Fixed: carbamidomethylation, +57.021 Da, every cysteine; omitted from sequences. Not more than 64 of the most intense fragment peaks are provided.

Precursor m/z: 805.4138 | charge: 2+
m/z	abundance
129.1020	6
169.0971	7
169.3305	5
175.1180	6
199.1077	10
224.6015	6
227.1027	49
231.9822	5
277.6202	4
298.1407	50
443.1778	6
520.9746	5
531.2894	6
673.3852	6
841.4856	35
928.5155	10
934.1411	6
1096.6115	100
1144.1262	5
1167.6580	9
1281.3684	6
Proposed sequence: SEPEAPASPAGGISALR, probability 90%
Modifications: none; Chemical formula: C68H112N20O25; Matched intensity: 83%; Backbone bonds with an ion: 5 of 16; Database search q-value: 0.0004; Source protein: Uncharacterized protein (SMACR_08461, A0A8S8ZEN4); Position in protein: 470-486; Protein's organism: Sordaria macrospora; Residues whose order the peaks leave open: S1-E4, P6-A7, P9-L16
Labelled peaks:
y1 175.12
y9 841.49
y10 928.52
y12 1096.61
y13 1167.66
b4 443.18
internal AP 169.10
internal EP-28 199.11
internal EP 227.10
internal PEA 298.14

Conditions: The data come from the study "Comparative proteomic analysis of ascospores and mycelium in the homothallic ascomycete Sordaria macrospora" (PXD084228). Organism of origin: Sordaria macrospora. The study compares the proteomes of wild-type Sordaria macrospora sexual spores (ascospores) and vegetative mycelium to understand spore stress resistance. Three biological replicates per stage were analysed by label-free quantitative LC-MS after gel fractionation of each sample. The sample: genotype: wild type; medium: SWG medium. Enzymatic digestion was performed using trypsin. The instrument in this experiment was Q Exactive HF; ions were fragmented by HCD.